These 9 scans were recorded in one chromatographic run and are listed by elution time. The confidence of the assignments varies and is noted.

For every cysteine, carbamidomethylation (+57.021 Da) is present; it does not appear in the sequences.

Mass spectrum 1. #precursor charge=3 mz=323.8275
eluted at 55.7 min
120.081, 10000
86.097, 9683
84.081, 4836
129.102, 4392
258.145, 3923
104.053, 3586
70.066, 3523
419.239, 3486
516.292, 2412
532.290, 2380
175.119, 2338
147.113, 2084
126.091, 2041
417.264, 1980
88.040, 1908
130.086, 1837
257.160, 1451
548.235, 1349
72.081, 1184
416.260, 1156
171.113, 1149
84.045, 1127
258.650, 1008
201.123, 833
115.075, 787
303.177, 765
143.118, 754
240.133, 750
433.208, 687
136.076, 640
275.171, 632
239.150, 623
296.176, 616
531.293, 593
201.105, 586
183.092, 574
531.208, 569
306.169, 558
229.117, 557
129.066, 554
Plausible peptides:
- [Acetyl]-KFDDFQK (0.85)
Assigned peaks:
y1: 147.113
y2: 275.171
b1: 171.113
b3: 433.208
b4: 548.235
y1-H2O: 129.102
y1-NH3: 130.086
y2-H2O: 257.160
y2-NH3: 258.145
b4-NH3: 531.208
a1: 143.118
imm. Q-NH3: 84.045
imm. K-NH3: 84.081
imm. D: 88.040
imm. F: 120.081

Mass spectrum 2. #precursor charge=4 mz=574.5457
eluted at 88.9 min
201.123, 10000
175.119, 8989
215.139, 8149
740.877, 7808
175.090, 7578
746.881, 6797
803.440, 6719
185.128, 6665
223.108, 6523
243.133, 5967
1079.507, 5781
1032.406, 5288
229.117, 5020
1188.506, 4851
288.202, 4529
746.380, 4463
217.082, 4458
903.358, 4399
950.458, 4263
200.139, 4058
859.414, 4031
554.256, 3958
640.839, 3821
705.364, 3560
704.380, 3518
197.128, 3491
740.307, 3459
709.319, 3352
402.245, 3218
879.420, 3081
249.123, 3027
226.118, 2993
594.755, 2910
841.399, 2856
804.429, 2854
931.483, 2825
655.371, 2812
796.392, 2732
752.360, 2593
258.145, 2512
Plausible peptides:
- EDKAQLQAEVEHLREDNLR picked at isotope +2 (0.90)
Assigned peaks:
y1: 175.119
y2: 288.202
y3: 402.245
y10++: 640.839
y11++: 705.364
y12++: 740.877
b13++: 746.380
b5-H2O: 554.256
b7-NH3: 796.392
a2: 217.082
b13++ iso1: 746.881

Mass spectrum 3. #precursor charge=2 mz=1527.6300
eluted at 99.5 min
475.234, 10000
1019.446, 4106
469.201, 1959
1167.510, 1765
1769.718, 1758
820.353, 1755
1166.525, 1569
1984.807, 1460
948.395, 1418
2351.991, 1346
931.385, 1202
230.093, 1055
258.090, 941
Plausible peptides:
- EGTQASEGYFSQSQ[Deamidated]EEEFAQSEEPCAK (0.75)
Assigned peaks:
y4: 475.234
y7: 820.353
y9: 1019.446
y10: 1166.525
y15: 1769.718
y17: 1984.807
y20: 2351.991
y8-NH3: 931.385
b5-H2O: 469.201
int. PC: 258.090

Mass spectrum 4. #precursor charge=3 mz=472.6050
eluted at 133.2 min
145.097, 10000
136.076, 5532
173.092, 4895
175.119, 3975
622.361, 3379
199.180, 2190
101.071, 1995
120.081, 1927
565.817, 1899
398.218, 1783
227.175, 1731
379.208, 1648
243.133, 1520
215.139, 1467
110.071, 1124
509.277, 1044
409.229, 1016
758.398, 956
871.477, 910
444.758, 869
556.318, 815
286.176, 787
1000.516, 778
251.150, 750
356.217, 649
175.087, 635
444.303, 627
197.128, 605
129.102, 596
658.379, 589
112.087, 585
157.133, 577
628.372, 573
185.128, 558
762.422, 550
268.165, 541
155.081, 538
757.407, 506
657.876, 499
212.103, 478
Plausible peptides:
- TALLELW[Oxidation]ELRR (0.75)
Assigned peaks:
y1: 175.119
y3: 444.303
y6++: 444.758
y7++: 509.277
y8++: 565.817
y9++: 622.361
y10++: 657.876
b2: 173.092
b3: 286.176
y4-NH3: 556.318
y5-H2O: 757.407
y5-NH3: 758.398
y5-H2O++: 379.208
y6-NH3: 871.477
y7-NH3: 1000.516
b2-H2O: 155.081
b3-H2O: 268.165
a2: 145.097
int. AL-CO: 157.133
int. AL: 185.128
int. LL-CO: 199.180
int. LE-CO: 215.139
int. LL: 227.175
int. LE: 243.133
int. LLE: 356.217
imm. R-NH3: 112.087
y10++ iso1: 658.379

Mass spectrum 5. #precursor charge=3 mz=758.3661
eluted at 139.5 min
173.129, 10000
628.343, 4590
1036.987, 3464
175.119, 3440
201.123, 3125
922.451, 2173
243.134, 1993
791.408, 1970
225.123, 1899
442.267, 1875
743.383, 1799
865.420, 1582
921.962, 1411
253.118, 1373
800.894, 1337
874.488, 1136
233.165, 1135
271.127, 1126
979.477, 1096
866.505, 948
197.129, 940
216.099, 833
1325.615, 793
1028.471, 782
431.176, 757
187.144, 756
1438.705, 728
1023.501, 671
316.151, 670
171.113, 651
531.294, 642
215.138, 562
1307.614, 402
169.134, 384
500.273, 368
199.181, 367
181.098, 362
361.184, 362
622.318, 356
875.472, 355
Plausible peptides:
- SIDDLEDQ[Deamidated]LYHQLEQNRR (0.70)
- SIDDLEDQLYHQLEQN[Deamidated]RR (0.05)
- SIDDLEDQLYHQLEQ[Deamidated]NRR (0.05)
- SIDDLEDQLYHQ[Deamidated]LEQNRR (0.05)
Same sequence; the site is what is uncertain.
Assigned peaks for the leading candidate:
y1: 175.119
y9++: 622.318
y11++: 743.383
y12++: 800.894
y13++: 865.420
y14++: 921.962
y15++: 979.477
y16++: 1036.987
b2: 201.123
b3: 316.151
b4: 431.176
y16-NH3++: 1028.471
a2: 173.129
int. LE-CO: 215.138
int. LE-H2O: 225.123
int. LE: 243.134

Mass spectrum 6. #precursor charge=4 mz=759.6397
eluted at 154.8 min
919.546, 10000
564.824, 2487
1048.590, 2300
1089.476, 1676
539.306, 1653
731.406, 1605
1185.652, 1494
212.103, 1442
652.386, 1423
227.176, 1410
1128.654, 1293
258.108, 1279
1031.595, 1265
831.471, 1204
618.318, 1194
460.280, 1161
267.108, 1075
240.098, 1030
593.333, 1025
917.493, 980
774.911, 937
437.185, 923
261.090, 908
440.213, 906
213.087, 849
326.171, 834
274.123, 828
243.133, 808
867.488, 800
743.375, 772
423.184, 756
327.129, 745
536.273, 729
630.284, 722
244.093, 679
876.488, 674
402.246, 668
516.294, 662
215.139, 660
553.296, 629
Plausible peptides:
- NPDILVGENDLTALSYLHEPAVLHNLR + a sodium ion in place of a proton (+21.982 Da) (site open) (0.90)
Assigned peaks:
y3: 402.246
y4: 539.306
y5: 652.386
y8: 919.546
y8++: 460.280
y9: 1048.590
y10: 1185.652
y10++: 593.333
y12++: 731.406
y13++: 774.911
y14++: 831.471
y16++: 917.493
b2: 212.103
b3: 327.129
b4: 440.213
b5: 553.296
b10: 1089.476
y9-NH3++: 516.294
b4-NH3: 423.184
b5-NH3: 536.273
int. PD: 213.087
int. LT: 215.139
int. IL: 227.176
int. HE: 267.108
int. PDI: 326.171

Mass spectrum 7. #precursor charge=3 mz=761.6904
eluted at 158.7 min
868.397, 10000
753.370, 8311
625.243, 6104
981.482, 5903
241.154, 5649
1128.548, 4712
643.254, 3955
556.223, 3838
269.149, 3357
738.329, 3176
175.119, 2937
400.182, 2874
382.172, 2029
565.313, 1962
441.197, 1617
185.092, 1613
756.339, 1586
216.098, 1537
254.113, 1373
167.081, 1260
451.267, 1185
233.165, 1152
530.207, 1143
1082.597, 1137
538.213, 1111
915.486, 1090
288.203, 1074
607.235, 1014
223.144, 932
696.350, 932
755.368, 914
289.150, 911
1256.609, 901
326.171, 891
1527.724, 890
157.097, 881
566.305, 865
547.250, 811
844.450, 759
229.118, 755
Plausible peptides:
- [Delta:H(2)C(2)]-ELGDDSLPSSQFLDGMNYLR (0.90)
Assigned peaks:
y1: 175.119
y2: 288.203
y3: 451.267
y4: 565.313
y5: 696.350
y6: 753.370
y7: 868.397
y8: 981.482
y9: 1128.548
y10: 1256.609
y13: 1527.724
b2: 269.149
b3: 326.171
b4: 441.197
b5: 556.223
b6: 643.254
b7: 756.339
y13-H2O++: 755.368
b5-H2O: 538.213
b6-H2O: 625.243
b7-H2O: 738.329
a2: 241.154
int. PS-CO: 157.097
int. PS-H2O: 167.081
int. PS: 185.092
int. SQ: 216.098
int. LD: 229.118
int. PSSQ: 400.182
int. PSSQF: 547.250

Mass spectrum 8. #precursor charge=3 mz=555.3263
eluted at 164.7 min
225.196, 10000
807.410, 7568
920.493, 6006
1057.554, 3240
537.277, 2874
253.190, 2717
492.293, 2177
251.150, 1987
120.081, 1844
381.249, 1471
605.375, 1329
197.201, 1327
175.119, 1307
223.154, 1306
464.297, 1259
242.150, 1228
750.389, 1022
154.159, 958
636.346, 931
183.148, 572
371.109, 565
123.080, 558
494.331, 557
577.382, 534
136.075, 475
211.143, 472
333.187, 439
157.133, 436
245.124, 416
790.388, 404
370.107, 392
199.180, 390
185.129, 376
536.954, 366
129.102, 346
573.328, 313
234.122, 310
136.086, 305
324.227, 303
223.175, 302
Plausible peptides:
- [Delta:H(2)C(2)]-ILAGILHLGNVGFASR (0.90)
Assigned peaks:
y1: 175.119
y3: 333.187
y5: 537.277
y6: 636.346
y7: 750.389
y8: 807.410
y9: 920.493
y10: 1057.554
b2: 253.190
b3: 324.227
b4: 381.249
b5: 494.331
y2-NH3: 245.124
y8-NH3: 790.388
a2: 225.196
int. LA-CO: 157.133
int. LA: 185.129
int. LH-CO: 223.154
int. LAG: 242.150
int. LH: 251.150
imm. F: 120.081

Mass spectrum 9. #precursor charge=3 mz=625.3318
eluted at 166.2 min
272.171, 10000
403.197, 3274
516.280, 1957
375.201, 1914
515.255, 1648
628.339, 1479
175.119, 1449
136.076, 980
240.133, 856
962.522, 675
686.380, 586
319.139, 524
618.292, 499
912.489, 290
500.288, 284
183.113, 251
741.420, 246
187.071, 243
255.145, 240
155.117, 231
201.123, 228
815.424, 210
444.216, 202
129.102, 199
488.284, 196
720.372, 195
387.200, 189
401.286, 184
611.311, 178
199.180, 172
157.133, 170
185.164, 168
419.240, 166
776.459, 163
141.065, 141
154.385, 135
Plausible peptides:
- [Delta:H(2)C(2)]-VGGYILGEFGNLIAGDPR (0.90)
Assigned peaks:
y1: 175.119
y2: 272.171
y3: 387.200
y4: 444.216
y5: 515.255
y6: 628.339
y7: 741.420
y9: 912.489
b2: 183.113
b3: 240.133
b4: 403.197
b5: 516.280
b7: 686.380
b8: 815.424
y2-NH3: 255.145
y6-NH3: 611.311
a2: 155.117
a4: 375.201
a5: 488.284
int. GE: 187.071
int. FGN: 319.139
imm. Y: 136.076

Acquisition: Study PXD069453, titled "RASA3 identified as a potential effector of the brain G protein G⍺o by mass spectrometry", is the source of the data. This one is from Mus musculus. Experimental condition: material: whole brain lysate immunoprecipitate; treatment: anti-Gαo IP, GTPγS; dose: 100 µM nucleotide; extract: gel plug in-gel tryptic digest. Protein cleavage by trypsin. MS used: Q Exactive Plus.